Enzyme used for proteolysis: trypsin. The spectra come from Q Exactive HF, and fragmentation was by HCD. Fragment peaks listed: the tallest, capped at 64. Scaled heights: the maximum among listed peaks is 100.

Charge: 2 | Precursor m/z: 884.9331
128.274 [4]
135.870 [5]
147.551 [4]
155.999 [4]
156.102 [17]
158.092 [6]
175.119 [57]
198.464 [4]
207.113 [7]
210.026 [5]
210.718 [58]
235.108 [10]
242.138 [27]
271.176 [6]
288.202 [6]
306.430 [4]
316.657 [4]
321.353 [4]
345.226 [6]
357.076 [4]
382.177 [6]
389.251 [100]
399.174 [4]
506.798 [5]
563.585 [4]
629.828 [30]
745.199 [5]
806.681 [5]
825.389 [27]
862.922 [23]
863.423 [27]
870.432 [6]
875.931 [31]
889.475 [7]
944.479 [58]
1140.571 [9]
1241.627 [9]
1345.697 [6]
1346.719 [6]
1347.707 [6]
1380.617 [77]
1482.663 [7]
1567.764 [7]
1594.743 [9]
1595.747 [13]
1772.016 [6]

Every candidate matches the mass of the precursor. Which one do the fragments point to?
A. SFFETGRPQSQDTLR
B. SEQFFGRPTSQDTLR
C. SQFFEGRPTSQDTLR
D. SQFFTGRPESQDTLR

Option: A; peptide: SFFETGRPQSQDTLR.

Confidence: 99%
Peak annotations:
y1-NH3 158.092
y1 175.119
a2 207.113
b2 235.108
y2-NH3 271.176
y2 288.202
b3 382.177
y3 389.251
y11++ 629.828
b7 825.389
parent-H2O++ 875.931
y8 944.479
y10-NH3 1140.571
y11-NH3 1241.627
b12 1380.617
b14 1594.743
b14 isotope 1595.747